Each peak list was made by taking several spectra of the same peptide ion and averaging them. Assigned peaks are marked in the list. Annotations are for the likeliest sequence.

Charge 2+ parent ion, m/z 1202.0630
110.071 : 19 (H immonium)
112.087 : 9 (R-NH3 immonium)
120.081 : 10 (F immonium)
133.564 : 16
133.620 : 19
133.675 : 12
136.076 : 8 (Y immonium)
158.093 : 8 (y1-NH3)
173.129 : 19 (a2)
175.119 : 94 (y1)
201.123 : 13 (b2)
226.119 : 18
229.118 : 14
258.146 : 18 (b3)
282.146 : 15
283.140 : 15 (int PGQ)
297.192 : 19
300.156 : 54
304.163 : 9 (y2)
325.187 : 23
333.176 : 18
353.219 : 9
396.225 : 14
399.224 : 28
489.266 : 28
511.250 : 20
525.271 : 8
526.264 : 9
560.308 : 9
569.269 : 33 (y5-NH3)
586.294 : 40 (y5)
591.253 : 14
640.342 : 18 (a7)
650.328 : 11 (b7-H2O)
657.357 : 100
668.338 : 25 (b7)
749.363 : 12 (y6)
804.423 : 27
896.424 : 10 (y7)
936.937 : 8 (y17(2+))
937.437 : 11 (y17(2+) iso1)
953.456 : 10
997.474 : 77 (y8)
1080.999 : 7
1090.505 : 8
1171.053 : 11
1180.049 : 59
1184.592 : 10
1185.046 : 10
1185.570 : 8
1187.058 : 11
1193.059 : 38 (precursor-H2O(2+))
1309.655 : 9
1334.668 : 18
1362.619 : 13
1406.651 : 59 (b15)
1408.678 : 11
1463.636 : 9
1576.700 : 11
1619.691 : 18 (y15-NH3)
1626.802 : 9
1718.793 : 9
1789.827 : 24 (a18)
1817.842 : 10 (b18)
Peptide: SIGATTHVGVTASSDTFYPGQER with a sodium ion in place of a proton (+21.982 Da) (unlocalised) (0.90)
Protein match: Uridine phosphorylase (udp, P12758); Species: Escherichia coli

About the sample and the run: Species of origin: Escherichia coli. The spectra were recorded with HCD fragmentation.